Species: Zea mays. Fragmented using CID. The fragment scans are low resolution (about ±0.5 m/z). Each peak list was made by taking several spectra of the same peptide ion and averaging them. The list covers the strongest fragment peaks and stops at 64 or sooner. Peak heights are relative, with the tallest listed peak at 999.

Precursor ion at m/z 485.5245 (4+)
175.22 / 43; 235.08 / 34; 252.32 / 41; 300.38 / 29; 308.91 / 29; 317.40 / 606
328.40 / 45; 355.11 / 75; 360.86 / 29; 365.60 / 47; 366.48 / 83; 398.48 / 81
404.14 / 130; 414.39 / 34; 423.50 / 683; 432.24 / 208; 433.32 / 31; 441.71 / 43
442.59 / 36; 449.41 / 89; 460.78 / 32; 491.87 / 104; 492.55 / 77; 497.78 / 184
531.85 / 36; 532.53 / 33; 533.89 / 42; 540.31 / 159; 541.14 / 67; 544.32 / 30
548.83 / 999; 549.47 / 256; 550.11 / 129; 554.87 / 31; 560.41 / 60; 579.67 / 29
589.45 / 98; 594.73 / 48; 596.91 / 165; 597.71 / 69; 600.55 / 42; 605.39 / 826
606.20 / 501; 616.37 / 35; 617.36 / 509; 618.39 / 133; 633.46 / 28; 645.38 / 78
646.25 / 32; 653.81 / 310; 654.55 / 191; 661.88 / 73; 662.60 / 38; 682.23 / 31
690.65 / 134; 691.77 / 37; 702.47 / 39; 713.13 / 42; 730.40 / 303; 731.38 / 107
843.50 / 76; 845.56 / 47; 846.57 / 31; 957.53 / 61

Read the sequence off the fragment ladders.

With a charge of 4+, the precursor at m/z 485.5245 amounts to 1938.069 Da as a neutral molecule.

The y ladder begins at 19.018 (water plus a proton) and is read from the C-terminus:
y1 175.22: +156.20 = R
y2 532.53: +357.31 = K(+229.16)
y3 633.46: +100.93 = T
y5 845.56: +212.10 = a mass that would fit D + P, or L/I + V
MH+ - last y ion: 1093.52 = an unresolved gap

Take a proton (1.007) as the start and read the b series from the N-terminus:
b2 432.24: +431.23 = a mass that would fit A + M, or C + V, or D + S, or T + T, after taking off the terminal +229.16
b3 560.41: +128.17 = Q
b4 617.36: +56.95 = G
b5 730.40: +113.04 = L/I
b6 843.50: +113.10 = L/I
b7 957.53: +114.03 = N

b 957.53 plus y 845.56 differs from the neutral mass plus two protons by 136.99 = H

Combined: <431.23>QGLLNH<212.10>TK(+229.16)R. These steps give only the mass of each gap. I and L are not distinguished.

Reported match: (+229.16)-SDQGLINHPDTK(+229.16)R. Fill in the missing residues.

431.23 Da is (+229.16)-SD, whose residues add up to 431.222.
212.10 Da is PD, whose residues add up to 212.080.
The peptide's calculated mass is 1938.069 Da.

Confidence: 0.99
Fragment ions: 175.22 (y(1)), 317.40 (b(1) or y(3)++), 366.48 (y(7)+++), 404.14 (y(8)+++ or a(2)), 423.50 (y(5)++), 432.24 (b(2)), 433.32 (b(2) isotope), 491.87 (y(6)++), 532.53 (y(2)), 548.83 (y(7)++), 560.41 (b(3)), 589.45 (b(12)+++ or a(4)), 605.39 (y(8)++), 617.36 (b(4)), 618.39 (b(4) isotope), 633.46 (y(3)), 653.81 (b(10)++), 661.88 (y(9)++), 690.65 (y(10)++), 730.40 (b(5)), 731.38 (b(5) isotope), 843.50 (b(6)), 845.56 (y(5)), 846.57 (y(5) isotope), 957.53 (b(7))